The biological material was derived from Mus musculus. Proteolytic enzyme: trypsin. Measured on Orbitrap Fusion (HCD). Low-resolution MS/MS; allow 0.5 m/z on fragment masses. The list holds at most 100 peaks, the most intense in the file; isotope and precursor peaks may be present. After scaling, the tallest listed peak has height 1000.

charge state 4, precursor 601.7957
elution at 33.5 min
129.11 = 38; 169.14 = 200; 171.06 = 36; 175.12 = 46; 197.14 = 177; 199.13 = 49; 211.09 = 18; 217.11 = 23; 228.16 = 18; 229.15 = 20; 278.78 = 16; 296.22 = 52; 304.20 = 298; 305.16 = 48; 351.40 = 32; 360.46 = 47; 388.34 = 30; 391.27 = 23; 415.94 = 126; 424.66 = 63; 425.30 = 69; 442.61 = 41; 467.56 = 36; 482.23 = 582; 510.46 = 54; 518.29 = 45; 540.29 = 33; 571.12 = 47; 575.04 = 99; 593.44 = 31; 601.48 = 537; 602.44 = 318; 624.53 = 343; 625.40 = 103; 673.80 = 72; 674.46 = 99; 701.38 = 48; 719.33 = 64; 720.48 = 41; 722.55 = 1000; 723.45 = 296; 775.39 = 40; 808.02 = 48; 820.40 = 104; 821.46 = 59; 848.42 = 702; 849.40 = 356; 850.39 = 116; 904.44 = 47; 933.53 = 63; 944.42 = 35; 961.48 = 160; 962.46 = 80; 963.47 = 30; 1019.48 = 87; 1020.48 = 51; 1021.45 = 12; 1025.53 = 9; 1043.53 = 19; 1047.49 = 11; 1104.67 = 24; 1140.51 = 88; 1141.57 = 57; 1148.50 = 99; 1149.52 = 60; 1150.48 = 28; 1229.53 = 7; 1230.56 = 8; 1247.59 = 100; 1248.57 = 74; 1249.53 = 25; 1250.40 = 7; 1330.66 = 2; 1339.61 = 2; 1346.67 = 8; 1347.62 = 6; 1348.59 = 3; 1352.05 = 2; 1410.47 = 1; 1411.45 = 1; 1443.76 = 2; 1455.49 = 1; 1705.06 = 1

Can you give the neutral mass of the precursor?
2403.154 Da, calculated as (m/z − 1.00728) × 4.

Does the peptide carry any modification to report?
The answer is no.

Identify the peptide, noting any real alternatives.
- ARYPSGSEIPVVEDEEKVDER	99%

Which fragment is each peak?
y1 175.12
b2 228.16
y2 304.20
y6++ 388.34
b3 391.27
b8-H2O++ 415.94
b8++ 424.66
y12+++ 482.23
y8++ 510.46
y4 518.29
y9++ 575.04
y10++ 624.53
y11++ 673.80
b7-H2O 701.38
b7 719.33
y12++ 722.55
y6 775.39
a8 820.40
b8 848.42
b8 13C 849.40
y7 904.44
a9 933.53
b9-NH3 944.42
b9 961.48
b9 13C 962.46
y8 1019.48
y8 13C 1020.48
b11-NH3 1140.51
b11-NH3 13C 1141.57
y9 1148.50
y9 13C 1149.52
y10 1247.59
y10 13C 1248.57
y11 1346.67
y11 13C 1347.62
y12 1443.76

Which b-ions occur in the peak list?
b2, b3, b7, b8 and b9.

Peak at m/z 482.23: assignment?
The peak at m/z 482.23 is assigned to y12+++, which represents the last 12 residues (PVVEDEEKVDER), charge 3+.

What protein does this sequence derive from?
Isoform 2 of Supervillin (Svil, Q8K4L3-3), residues 256 to 276; number of other genes with the same peptide: 1.